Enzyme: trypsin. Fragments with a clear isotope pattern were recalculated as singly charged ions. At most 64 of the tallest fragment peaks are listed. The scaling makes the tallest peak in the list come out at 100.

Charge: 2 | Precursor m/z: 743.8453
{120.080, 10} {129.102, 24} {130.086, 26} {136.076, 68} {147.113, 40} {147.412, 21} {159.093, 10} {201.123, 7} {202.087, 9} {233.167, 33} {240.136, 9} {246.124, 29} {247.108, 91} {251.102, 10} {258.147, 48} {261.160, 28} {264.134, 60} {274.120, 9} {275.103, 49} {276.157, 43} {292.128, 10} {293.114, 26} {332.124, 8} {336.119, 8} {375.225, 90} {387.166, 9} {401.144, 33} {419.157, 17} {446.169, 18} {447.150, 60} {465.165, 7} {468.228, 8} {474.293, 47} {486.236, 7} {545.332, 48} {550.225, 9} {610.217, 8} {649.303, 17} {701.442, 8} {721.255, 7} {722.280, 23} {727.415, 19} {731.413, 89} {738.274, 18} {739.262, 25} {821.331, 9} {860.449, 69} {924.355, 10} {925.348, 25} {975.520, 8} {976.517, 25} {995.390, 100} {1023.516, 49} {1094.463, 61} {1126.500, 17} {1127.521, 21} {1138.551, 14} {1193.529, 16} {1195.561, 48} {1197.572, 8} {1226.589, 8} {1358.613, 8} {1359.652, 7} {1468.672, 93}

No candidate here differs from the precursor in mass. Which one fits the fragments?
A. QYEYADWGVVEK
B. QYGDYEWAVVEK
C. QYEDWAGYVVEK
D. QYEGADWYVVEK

B = QYGDYEWAVVEK. Matches among the b and y ions: 7 for A, 12 for B, 8 for C and 7 for D.

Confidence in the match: near certain, 99%
What each peak is: 147.113 y1, 276.157 y2, 375.225 y3, 474.293 y4, 545.332 y5, 731.413 y6, 860.449 y7, 1023.516 y8, 1138.551 y9, 1195.561 y10, 1358.613 y11, 292.128 b2, 129.102 y1-18, 130.086 y1-17, 258.147 y2-18, 274.120 b2-18, 275.103 b2-17, 332.124 b3-17, 446.169 b4-18, 447.150 b4-17, 610.217 b5-17, 738.274 b6-18, 739.262 b6-17, 924.355 b7-18, 925.348 b7-17, 995.390 b8-18, 1094.463 b9-18, 1193.529 b10-18, 264.134 a2, 293.114 int. YE, 336.119 int. YGD, 387.166 int. EWA, 465.165 int. GDYE, 486.236 int. EWAV, 136.076 imm Y, 159.093 imm W